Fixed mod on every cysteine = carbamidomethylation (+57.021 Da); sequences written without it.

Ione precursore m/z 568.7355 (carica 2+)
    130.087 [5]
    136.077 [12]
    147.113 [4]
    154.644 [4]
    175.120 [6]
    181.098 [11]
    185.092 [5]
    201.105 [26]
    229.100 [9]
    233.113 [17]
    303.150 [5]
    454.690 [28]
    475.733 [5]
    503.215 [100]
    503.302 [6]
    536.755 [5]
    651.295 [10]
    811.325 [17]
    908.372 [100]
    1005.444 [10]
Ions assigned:
175.12: y1
201.11: a2
229.10: b2
454.69: y8++
503.22: y9++
651.30: y6
811.33: y7
908.37: y8
1005.44: y9
Interpretation: MPPCGTSACR [0.99]
Modifications: only the fixed ones | Mass error: -0.7 ppm | Intensity explained: 80% | Cleavages seen: 5 of 9 | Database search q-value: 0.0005 | Observed mass: 1135.456 Da | Order taken from the database: G5-C9

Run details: The study covers Lathyrus oleraceus and Aspergillus oryzae RIB40. The study asks how spore inoculum size affects solid-state fermentation of whole yellow pea by Aspergillus oryzae, grown for 7 days. Aqueous extracts of colonized peas from different inoculum sizes were compared by secretome proteomics, alongside enzyme assays, colonization, biomass loss and sporulation. Sample conditions: material: aqueous extract of colonized pea; time: 7 days; medium: whole yellow pea (solid-state fermentation). The peptides come from proteins digested with trypsin. The instrument was Orbitrap Exploris 480.